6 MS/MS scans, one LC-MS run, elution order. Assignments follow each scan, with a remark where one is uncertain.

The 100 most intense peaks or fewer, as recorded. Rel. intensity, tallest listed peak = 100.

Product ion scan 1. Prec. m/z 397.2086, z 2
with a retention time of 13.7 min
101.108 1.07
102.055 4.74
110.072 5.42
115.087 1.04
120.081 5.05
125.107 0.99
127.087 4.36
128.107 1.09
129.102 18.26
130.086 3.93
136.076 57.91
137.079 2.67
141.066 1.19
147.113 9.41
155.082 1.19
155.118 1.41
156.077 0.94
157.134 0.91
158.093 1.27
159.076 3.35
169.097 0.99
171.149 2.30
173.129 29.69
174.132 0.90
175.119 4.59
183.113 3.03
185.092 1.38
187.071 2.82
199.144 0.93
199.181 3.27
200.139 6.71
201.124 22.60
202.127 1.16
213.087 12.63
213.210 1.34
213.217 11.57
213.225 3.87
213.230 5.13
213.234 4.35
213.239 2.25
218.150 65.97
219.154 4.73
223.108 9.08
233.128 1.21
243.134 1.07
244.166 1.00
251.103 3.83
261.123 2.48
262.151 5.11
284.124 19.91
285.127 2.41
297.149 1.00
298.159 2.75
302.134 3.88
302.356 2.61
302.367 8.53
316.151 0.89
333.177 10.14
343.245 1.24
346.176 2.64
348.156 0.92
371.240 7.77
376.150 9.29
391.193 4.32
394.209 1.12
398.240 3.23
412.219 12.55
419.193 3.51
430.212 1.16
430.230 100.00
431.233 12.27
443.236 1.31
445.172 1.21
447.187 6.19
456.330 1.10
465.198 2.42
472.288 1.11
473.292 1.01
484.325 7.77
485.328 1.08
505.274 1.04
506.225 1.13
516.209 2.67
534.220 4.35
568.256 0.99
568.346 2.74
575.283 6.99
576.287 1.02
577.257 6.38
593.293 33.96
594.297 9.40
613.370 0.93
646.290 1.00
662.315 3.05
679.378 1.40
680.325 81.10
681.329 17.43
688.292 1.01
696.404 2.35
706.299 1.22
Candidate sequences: {"ISYPDAK": "95%"}
Peak assignments: 101.11 immonium K, 129.10 y1-H2O, 130.09 y1-NH3, 136.08 immonium Y, 137.08 immonium Y isotope, 147.11 y1, 159.08 int(DA-CO), 173.13 a2, 174.13 a2 isotope, 183.11 b2-H2O, 185.09 int(PD-CO), 187.07 int(DA), 200.14 y2-H2O, 201.12 b2, 202.13 b2 isotope, 213.09 int(PD), 218.15 y2, 219.15 y2 isotope, 223.11 int(SY-CO), 233.13 int(YP-CO), 251.10 int(SY), 261.12 int(YP), 284.12 int(PDA), 285.13 int(PDA) isotope, 297.15 y5++, 316.15 y3-NH3, 333.18 y3, 346.18 b3-H2O, 348.16 int(SYP), 376.15 int(YPD), 412.22 y4-H2O, 430.23 y4, 431.23 y4 isotope, 447.19 int(YPDA), 575.28 y5-H2O, 576.29 y5-H2O isotope, 593.29 y5, 594.30 y5 isotope, 662.32 y6-H2O, 680.33 y6, 681.33 y6 isotope

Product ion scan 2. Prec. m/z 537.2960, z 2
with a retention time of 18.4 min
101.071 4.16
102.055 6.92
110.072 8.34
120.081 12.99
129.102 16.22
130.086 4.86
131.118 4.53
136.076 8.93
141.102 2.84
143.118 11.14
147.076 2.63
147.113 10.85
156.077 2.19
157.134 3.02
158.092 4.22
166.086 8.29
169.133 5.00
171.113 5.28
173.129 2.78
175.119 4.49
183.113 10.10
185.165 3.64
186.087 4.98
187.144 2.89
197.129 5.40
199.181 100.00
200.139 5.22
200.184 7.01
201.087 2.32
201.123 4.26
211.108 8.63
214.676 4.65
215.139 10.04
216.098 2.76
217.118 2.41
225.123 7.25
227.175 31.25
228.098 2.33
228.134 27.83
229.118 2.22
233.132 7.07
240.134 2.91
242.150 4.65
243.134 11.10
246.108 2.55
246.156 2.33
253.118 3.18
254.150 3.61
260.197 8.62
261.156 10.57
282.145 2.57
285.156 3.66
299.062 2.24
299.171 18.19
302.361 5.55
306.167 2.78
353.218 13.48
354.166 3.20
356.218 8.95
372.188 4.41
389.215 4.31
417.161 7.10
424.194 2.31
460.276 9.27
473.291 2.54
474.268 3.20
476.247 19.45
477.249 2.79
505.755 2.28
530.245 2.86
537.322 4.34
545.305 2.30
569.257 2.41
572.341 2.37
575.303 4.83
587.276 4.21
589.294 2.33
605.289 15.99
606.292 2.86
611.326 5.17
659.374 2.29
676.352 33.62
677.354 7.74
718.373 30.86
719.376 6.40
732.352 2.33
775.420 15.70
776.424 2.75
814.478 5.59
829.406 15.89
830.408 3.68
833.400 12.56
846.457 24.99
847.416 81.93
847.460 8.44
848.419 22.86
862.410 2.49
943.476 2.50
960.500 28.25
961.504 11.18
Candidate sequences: {"INAVTDAEIK": "99%"}
Peak assignments: 102.06 immonium E, 129.10 y1-H2O, 130.09 y1-NH3, 147.11 y1, 200.14 a2, 211.11 b2-NH3, 228.13 b2, 260.20 y2, 282.15 b3-NH3, 285.16 int(NAV), 299.17 b3, 417.16 int(TDAE), 460.28 y4, 575.30 y5, 676.35 y6, 677.35 y6 isotope, 775.42 y7, 776.42 y7 isotope, 846.46 y8, 847.46 y8 isotope, 943.48 y9-NH3, 960.50 y9, 961.50 y9 isotope
Probably mixed in: IIELESQGGK, charge 2, m/z 537.30; its peaks: 227.18 b2, 261.16 y3, 356.22 b3, 389.22 y4, 476.25 y5, 605.29 y6, 718.37 y7, 847.42 y8

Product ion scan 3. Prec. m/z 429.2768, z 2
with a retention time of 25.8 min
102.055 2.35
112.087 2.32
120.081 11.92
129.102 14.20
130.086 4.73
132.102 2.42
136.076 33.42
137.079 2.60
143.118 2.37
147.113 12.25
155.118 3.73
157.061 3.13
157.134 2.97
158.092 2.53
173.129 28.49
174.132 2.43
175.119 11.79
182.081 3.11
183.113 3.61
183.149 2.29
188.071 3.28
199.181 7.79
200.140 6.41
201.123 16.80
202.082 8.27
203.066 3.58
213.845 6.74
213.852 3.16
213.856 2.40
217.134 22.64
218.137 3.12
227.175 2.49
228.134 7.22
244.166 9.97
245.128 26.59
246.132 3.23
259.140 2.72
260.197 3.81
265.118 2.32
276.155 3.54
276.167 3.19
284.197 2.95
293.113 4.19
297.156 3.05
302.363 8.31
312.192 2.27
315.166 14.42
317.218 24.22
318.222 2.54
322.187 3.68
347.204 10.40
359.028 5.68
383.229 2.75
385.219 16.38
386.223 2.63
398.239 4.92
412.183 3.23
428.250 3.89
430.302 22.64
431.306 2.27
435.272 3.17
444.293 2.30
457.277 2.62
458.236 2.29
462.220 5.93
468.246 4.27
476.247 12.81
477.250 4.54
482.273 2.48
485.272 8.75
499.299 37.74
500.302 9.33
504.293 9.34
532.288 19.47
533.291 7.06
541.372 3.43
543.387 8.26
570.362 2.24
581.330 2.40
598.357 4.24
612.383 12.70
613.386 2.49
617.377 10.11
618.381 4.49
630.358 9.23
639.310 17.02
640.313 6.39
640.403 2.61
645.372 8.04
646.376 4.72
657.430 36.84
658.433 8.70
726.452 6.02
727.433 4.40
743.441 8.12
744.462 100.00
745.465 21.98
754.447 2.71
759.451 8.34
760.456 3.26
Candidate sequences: {"ISNIIGIK": "90%"}
Peak assignments: 129.10 y1-H2O, 130.09 y1-NH3, 147.11 y1, 173.13 a2, 174.13 a2 isotope, 183.11 b2-H2O, 201.12 b2, 260.20 y2, 284.20 int(IIG), 297.16 b3-H2O, 315.17 b3, 317.22 y3, 318.22 y3 isotope, 398.24 int(NIIG), 428.25 int(SNII), 543.39 y5, 570.36 a6, 581.33 b6-NH3, 598.36 b6, 640.40 y6-NH3, 657.43 y6, 658.43 y6 isotope, 726.45 y7-H2O, 727.43 y7-NH3, 744.46 y7, 745.47 y7 isotope
Probably mixed in: RVEFIYEATR, charge 3, m/z 428.56; its peaks: 175.12 y1, 276.17 y2, 347.20 y3, 385.22 b3, 476.25 y4, 532.29 b4, 639.31 y5, 645.37 b5

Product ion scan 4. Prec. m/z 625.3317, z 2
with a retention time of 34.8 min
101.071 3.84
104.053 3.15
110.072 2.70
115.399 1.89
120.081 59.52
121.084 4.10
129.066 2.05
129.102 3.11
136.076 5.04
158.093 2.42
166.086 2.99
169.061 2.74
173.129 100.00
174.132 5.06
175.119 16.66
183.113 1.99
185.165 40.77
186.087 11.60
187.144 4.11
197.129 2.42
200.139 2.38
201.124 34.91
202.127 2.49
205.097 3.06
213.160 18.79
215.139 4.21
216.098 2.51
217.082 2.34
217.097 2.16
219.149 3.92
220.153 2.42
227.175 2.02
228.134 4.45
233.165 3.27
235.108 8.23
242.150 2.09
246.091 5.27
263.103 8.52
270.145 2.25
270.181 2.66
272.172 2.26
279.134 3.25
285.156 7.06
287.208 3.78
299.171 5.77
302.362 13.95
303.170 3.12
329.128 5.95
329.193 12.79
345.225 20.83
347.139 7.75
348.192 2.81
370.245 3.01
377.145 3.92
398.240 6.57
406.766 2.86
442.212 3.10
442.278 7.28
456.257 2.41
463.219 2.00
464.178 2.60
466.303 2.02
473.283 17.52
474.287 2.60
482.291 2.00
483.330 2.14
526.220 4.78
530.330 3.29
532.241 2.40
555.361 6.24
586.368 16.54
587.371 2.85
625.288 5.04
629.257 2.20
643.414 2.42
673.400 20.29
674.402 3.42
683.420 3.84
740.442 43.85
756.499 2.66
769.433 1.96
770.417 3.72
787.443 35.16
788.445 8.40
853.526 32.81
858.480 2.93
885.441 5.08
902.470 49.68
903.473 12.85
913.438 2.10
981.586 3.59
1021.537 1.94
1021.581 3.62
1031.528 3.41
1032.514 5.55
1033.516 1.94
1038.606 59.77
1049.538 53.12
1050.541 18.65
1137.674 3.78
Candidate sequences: {"SLFDNSLQGIR": "99%"}
Peak assignments: 101.07 immonium Q, 120.08 immonium F, 121.08 immonium F isotope, 158.09 y1-NH3, 173.13 a2, 174.13 a2 isotope, 175.12 y1, 183.11 b2-H2O, 186.09 int(QG), 201.12 b2, 202.13 b2 isotope, 235.11 int(FD-CO), 242.15 int(LQ), 263.10 int(FD), 299.17 int(LQG), 345.23 y3, 348.19 b3, 377.15 int(FDN), 456.26 y4-NH3, 463.22 b4, 464.18 int(FDNS), 473.28 y4, 474.29 y4 isotope, 586.37 y5, 587.37 y5 isotope, 673.40 y6, 674.40 y6 isotope, 769.43 y7-H2O, 770.42 y7-NH3, 787.44 y7, 788.45 y7 isotope, 885.44 y8-NH3, 902.47 y8, 903.47 y8 isotope, 1031.53 y9-H2O, 1032.51 y9-NH3, 1033.52 y9-NH3 isotope, 1049.54 y9, 1050.54 y9 isotope
Probably mixed in: IVGQLGQILGPR, charge 2, m/z 625.88; its peaks: 213.16 b2, 270.18 b3, 272.17 y2, 329.19 y3, 398.24 b4, 442.28 y4, 555.36 y5, 683.42 y6, 740.44 y7, 853.53 y8, 981.59 y9, 1038.61 y10, 1137.67 y11

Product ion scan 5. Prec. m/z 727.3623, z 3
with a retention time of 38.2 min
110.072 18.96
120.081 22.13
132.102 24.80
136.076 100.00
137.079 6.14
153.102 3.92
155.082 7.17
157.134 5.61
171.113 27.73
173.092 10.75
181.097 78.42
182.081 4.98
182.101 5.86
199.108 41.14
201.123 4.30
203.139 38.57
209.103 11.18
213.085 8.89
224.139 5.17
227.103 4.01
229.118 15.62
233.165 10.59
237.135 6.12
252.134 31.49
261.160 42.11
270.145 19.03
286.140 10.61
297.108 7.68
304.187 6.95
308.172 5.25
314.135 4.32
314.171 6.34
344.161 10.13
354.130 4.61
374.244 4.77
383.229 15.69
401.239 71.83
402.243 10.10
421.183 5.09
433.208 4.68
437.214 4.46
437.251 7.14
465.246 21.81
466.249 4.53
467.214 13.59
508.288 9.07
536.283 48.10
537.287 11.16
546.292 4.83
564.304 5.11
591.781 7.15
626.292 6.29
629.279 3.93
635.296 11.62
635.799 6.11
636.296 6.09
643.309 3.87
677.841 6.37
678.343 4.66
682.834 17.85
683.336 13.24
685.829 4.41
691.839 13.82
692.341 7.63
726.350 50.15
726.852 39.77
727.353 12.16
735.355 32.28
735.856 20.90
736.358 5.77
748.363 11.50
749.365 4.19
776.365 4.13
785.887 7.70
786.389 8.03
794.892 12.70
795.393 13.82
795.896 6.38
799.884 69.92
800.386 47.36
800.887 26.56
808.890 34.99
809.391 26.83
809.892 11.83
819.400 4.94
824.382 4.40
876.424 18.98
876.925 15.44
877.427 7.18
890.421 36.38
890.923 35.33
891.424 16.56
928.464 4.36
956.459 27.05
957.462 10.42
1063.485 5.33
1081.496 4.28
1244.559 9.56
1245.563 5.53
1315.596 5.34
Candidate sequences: no confident match

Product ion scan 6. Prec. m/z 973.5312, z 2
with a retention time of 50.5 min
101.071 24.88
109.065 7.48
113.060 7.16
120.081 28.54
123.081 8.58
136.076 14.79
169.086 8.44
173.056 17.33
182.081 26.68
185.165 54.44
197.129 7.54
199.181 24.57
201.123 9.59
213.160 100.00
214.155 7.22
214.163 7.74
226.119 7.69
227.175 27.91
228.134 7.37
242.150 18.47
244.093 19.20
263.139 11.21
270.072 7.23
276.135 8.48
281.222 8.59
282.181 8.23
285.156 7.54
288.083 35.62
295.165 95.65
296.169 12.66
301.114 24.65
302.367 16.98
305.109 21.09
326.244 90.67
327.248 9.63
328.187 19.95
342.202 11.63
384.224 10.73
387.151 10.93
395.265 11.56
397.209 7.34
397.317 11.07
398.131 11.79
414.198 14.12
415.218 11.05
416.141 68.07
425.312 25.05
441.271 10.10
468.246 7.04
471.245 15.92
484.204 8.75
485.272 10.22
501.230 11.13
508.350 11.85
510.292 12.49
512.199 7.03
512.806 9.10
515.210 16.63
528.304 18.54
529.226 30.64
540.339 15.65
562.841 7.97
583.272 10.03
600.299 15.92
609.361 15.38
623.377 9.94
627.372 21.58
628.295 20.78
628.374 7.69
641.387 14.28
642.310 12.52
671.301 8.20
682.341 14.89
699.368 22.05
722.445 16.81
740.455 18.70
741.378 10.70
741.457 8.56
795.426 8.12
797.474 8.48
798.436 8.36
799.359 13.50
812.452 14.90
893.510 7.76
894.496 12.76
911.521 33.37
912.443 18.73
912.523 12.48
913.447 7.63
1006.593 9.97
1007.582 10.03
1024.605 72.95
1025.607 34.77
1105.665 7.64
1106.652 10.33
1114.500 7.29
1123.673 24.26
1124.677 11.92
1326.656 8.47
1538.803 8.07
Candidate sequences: none found

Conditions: Taxonomy: Legionella pneumophila. Proteins were cut into peptides with trypsin. The mass spectrometer used was Q Exactive, with HCD as the fragmentation method.